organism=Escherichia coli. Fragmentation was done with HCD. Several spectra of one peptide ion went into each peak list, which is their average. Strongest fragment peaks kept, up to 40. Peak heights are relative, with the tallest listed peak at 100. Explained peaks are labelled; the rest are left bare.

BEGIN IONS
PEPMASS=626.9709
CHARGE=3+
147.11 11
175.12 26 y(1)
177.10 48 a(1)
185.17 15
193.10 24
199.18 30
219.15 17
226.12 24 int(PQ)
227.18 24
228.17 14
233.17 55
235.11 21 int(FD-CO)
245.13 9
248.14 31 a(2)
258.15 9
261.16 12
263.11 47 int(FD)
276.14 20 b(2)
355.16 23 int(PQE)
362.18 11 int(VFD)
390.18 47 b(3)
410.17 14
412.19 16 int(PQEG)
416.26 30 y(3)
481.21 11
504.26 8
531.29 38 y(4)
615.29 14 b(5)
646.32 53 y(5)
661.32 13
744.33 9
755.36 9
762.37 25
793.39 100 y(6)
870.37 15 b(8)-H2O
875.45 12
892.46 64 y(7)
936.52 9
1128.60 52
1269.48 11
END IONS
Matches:
* (cam)-FANPQEGSVVFDDQIR [confident, 99%]
PTMs: carbamidomethylation on the N-terminus; Elemental formula: C82H123N23O28; Calculated mass: 1877.8908 Da; Stretches of unproven order: F1-A2, P4-Q5, E6-V9, Q14-I15